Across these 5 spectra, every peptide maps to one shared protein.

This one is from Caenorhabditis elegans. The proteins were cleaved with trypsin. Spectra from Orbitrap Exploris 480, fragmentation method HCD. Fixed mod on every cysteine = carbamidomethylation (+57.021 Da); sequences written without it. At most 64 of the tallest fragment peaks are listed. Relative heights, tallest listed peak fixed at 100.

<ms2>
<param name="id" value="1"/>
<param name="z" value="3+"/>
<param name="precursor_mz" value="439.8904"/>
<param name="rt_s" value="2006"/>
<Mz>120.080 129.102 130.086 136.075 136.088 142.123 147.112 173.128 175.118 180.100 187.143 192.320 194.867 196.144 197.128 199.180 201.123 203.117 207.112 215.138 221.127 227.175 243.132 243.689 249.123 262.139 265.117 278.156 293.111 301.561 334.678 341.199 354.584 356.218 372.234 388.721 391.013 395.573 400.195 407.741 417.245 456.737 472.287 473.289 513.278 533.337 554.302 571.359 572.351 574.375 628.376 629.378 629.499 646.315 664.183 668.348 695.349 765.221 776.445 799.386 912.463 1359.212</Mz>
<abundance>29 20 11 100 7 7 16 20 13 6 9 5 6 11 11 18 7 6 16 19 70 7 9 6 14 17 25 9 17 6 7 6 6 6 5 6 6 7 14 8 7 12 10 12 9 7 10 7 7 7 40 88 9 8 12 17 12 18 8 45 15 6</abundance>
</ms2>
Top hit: YEIIMNHLER
How sure: 0.99
Identified fragments:
136.075 immonium Y
799.386 y6
265.117 a2
668.348 y5
293.111 b2
912.463 y7
400.195 y6 2+
175.118 y1
456.737 y7 2+
554.302 y4
513.278 y8 2+
417.245 y3
334.678 y5 2+
356.218 int EII

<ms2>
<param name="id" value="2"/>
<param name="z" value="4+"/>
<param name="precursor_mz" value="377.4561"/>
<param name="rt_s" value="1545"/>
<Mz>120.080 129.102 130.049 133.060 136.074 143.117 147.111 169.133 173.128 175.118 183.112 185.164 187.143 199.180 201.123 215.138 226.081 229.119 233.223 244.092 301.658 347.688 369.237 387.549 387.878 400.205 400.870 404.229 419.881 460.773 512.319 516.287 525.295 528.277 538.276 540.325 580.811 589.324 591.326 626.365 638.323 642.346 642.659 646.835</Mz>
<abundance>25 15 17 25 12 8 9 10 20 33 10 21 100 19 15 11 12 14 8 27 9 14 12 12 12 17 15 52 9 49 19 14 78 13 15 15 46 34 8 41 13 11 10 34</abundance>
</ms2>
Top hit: TLDQELLRPHER
How sure: 0.99
Identified fragments:
187.143 a2
525.295 y8 2+
404.229 y6 2+
460.773 y7 2+
580.811 y9-NH3 2+
589.324 y9 2+
646.835 y10 2+
175.118 y1
244.092 int DQ
512.319 int ELLR
538.276 y4
201.123 int LD-CO
516.287 y8-H2O 2+
347.688 y5 2+
229.119 int LD
638.323 y10-NH3 2+
215.138 b2

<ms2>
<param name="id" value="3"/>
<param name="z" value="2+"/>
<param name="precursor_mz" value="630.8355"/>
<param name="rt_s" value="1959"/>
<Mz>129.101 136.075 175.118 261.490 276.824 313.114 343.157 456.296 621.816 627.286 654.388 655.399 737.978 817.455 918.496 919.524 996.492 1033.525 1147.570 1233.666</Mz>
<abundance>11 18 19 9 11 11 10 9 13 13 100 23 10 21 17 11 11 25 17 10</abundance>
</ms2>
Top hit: INDTYPTLAPR
How sure: 0.99
Identified fragments:
654.388 y6
1033.525 y9
817.455 y7
175.118 y1
136.075 immonium Y
918.496 y8
1147.570 y10
621.816 precursor-H2O 2+
343.157 b3
456.296 y4

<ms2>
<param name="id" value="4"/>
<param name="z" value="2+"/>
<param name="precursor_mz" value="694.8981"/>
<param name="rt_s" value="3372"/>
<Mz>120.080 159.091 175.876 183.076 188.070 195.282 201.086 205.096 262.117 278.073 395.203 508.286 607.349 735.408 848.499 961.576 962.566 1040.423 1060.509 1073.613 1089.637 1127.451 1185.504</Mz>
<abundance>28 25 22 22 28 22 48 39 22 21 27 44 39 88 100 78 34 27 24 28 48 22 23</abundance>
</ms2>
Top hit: EAVQLLQVIYGR
How sure: 0.99
Identified fragments:
848.499 y7
735.408 y6
961.576 y8
201.086 b2
1089.637 y9
508.286 y4
607.349 y5
395.203 y3
183.076 b2-H2O

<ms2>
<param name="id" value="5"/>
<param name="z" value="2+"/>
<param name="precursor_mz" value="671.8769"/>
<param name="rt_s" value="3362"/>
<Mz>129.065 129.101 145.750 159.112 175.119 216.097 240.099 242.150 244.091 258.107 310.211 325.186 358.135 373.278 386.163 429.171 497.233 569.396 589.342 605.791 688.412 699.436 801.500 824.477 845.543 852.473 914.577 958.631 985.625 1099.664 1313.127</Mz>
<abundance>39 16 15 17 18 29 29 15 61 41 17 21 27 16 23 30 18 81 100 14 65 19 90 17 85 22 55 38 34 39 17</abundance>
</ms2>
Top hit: NENALLVPFGLR
How sure: 0.99
Identified fragments:
589.342 y5
801.500 y7
688.412 y6
244.091 b2
914.577 y8
1099.664 y10
985.625 y9
429.171 b4
216.097 a2
358.135 b3
175.119 y1
310.211 int LVP

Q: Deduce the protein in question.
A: DDB1- and CUL4-associated factor homolog 1 (dcaf-1, Q21106).